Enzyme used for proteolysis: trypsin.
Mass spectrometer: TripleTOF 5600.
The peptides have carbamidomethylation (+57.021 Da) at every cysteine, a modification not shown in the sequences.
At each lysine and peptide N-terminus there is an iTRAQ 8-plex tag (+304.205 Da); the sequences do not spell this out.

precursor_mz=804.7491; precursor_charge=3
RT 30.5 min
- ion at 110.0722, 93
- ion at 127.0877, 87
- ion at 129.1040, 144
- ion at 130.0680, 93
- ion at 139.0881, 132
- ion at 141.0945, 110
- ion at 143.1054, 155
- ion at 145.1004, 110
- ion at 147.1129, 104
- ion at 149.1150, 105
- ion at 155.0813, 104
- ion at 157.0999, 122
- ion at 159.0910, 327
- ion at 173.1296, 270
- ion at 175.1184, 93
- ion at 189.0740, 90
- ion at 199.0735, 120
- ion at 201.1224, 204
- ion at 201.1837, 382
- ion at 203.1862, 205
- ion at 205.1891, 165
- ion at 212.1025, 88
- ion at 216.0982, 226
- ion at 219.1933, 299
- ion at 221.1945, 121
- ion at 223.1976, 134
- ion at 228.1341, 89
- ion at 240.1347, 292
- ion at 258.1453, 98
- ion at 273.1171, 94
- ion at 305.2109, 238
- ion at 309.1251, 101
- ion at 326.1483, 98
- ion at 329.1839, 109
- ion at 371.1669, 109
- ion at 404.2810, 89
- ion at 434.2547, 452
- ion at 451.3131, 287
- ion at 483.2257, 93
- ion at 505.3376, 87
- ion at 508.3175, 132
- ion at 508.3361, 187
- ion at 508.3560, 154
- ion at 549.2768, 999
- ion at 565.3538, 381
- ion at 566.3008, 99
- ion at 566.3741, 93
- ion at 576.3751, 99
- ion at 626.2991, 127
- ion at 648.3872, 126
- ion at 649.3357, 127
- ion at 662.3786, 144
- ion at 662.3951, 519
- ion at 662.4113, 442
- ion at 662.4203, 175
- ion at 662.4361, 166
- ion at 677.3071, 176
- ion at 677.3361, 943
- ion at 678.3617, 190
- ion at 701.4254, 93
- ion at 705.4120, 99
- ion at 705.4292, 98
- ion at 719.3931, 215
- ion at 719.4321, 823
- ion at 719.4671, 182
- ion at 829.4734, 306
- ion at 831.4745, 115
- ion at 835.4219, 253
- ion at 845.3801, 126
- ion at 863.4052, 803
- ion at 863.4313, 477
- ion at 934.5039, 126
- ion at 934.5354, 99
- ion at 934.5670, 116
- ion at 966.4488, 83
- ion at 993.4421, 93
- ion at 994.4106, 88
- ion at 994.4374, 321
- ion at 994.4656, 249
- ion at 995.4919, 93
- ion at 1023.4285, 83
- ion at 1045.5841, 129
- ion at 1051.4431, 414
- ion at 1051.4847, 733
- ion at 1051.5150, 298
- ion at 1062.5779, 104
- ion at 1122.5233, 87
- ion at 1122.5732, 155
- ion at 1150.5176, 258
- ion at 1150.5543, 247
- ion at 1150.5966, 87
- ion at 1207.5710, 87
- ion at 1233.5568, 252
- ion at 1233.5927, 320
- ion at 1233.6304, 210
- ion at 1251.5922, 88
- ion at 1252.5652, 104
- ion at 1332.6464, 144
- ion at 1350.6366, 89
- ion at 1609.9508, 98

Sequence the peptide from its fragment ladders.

The precursor is at m/z 804.7491, its charge is 3+, and its neutral mass is 2411.225 Da.

The y-ion series, read from the C-terminus, with a start of 19.018 (water plus a proton):
y1 451.3131: +432.2953 = K(+304.21)
y2 508.3361: +57.0230 = G
y3 565.3538: +57.0177 = G
y4 662.4113: +97.0575 = P
y5 719.4321: +57.0208 = G
y7 934.5354: +215.1033 = possibly N + T, or Q + S
y8 1062.5779: +128.0425 = Q
How far from the last y ion to MH+? 1349.65 = a gap (residues unknown)

b ions: N-terminus first, starting mass one proton (1.007):
b1 434.2547: +433.2474 = E with the terminal +304.21
b2 549.2768: +115.0221 = D
b3 677.3361: +128.0593 = Q
b4 863.4313: +186.0952 = W
b5 994.4656: +131.0343 = M
b6 1051.4847: +57.0191 = G
b7 1150.5543: +99.0696 = V
b8 1251.5922: +101.0379 = T

Joining the ladders at b 1251.5922 and y 1062.5779: 99.07 = V

Result: EDQWMGVTVQ[215.1033]GPGGK, incomplete where a mass is shown.

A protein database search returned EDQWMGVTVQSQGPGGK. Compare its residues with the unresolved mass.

The gap of 215.1033 is SQ, calculated 215.091.
The peptide's calculated mass is 2411.236 Da.

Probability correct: 99%
Matched peaks:
y1: 451.31
y2: 508.34
y3: 565.35
y4: 662.41
y5: 719.43
y7: 934.54
y8: 1062.58
b1: 434.25
b2: 549.28
b3: 677.34
b4: 863.43
b5: 994.47
b6: 1051.48
b7: 1150.55
b8: 1251.59
b8-18: 1233.59
b9-18: 1332.65
a3: 649.34
a4: 835.42
internal GPG: 212.10
internal GVT-18: 240.13
internal GVT: 258.15
internal SQG: 273.12
imm(W): 159.09
whole tag: 305.21